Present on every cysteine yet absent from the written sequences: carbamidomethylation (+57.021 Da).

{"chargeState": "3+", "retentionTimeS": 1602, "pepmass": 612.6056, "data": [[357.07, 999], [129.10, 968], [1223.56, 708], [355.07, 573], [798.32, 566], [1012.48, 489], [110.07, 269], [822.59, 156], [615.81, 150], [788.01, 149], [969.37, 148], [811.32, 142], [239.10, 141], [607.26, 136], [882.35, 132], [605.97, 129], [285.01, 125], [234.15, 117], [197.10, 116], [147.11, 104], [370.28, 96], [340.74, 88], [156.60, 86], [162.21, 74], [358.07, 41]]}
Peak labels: 110.07 Imm-H | 129.10 y1-H2O | 147.11 y1 | 234.15 y2 | 811.32 y7 | 882.35 y8
Call: KIVNDCHSASDSCQSK, 90%
Modifications: only the fixed ones; Monoisotopic mass: 1834.7938 Da; Error: +0.6 ppm; Intensity explained: 26%; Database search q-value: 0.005; Observed mass: 1834.795 Da; Residues the ladder does not order: K1-S8, S10-Q14

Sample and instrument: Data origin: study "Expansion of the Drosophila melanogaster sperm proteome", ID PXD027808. The analysed material came from Drosophila melanogaster. The sample: strain: w1118; material: sperm from seminal vesicles; time: 7 days old; medium: cornmeal medium. The proteins were cleaved with trypsin. Measurements were performed with Q Exactive as the instrument.